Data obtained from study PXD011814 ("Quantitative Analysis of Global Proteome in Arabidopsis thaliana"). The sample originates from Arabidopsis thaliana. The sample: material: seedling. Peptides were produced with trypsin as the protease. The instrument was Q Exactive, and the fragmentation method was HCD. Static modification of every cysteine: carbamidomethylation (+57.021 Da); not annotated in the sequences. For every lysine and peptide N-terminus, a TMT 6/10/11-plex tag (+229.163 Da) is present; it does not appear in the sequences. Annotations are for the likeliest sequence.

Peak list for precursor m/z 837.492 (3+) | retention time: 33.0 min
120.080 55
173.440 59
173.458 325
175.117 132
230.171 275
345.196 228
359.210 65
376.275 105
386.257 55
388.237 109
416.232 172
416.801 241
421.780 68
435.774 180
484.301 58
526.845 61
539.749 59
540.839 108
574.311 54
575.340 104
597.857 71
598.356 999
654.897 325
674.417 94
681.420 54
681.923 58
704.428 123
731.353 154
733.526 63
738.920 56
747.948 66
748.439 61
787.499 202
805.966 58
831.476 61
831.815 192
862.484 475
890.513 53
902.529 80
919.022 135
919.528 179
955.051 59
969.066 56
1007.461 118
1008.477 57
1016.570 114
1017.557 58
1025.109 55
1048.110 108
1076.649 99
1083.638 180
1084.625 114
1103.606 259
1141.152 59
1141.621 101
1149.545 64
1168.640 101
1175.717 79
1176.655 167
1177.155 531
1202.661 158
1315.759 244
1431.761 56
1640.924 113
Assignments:
175.117 → y1
230.171 → whole tag
345.196 → b1
388.237 → a2
416.232 → b2
435.774 → b4^2
484.301 → b5^2
540.839 → b6^2
598.356 → b7^2
654.897 → b8^2
674.417 → y6
704.428 → b9^2
747.948 → b10^2
787.499 → y7
831.476 → parent-H2O^3
831.815 → parent-NH3^3
862.484 → b12^2
902.529 → y8
919.022 → b13^2
919.528 → b13^2+i
1016.570 → y9
1025.109 → b15^2
1048.110 → y17^2
1083.638 → y18^2
1103.606 → y10
1202.661 → y11
1315.759 → y12
1640.924 → y15
Proposed peptides:
#1 DAPKPLDIVSNDIVLSSLR (0.99)
Modifications: only the fixed ones
Molecular formula: C106[13C]8H194N26[15N]2O34
Monoisotopic mass: 2509.4521 Da
Explained intensity: 60%
Cleavages seen: 14 of 18
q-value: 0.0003
Measured neutral mass: 2509.454 Da
Stretches of unproven order: P3-K4, V14-L15, S16-L18